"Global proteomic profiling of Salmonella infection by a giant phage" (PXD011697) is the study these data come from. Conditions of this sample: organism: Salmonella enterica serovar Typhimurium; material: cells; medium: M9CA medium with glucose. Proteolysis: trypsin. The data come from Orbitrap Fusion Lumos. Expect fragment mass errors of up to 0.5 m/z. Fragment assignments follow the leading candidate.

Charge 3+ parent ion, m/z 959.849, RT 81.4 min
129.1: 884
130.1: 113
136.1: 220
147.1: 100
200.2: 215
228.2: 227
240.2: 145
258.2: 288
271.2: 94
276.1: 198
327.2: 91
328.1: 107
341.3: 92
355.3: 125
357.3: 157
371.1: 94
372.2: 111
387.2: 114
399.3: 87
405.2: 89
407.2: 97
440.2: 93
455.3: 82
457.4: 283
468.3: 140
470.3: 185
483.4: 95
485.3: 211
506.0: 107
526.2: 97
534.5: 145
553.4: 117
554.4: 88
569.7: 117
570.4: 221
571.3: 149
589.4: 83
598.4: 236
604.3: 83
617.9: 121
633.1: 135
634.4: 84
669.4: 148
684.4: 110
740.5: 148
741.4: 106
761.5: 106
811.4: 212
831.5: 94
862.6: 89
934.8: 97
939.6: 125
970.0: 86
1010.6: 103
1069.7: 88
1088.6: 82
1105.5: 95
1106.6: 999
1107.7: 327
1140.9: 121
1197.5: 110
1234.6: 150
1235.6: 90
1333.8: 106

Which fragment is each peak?
147.1 y1 +K
276.1 y2 +E
405.2 y3 +E
761.5 y7
1106.6 y10 +PFT
1234.6 y11 +K
1333.8 y12 +V
970.0 y19++
1069.7 y21++ +AQ
1105.5 y22++ +A
1140.9 y23++ +A
1197.5 y24++ +I
372.2 b3 +KEN
485.3 b4 +I
598.4 b5 +I
669.4 b6 +A
740.5 b7 +A
811.4 b8 +A
939.6 b9 +Q
470.3 b9++
1010.6 b10 +A
506.0 b10++
534.5 b11++ +G
129.1 y1-H2O
387.2 y3-H2O
1088.6 y10-H2O
240.2 b2-H2O
468.3 b4-NH3
258.2 b2 or y2-H2O
934.8 y18++ or b19++
136.1 immonium Y
1107.7 y10 13C
1235.6 y11 13C

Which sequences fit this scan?
  KENIIAAAQAGASGYVVKPFTAATLEEK | 0.99

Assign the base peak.
It is y10 at m/z 1106.6: the last 10 residues (PFTAATLEEK), charge 1+.

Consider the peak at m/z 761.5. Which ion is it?
The ion y7 accounts for m/z 761.5: the last 7 residues (AATLEEK), charge 1+.

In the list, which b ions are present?
b3, b4, b5, b6, b7, b8, b9, b10 and b11.

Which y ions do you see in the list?
y1, y2, y3, y7, y10, y11, y12, y19, y21, y22, y23 and y24.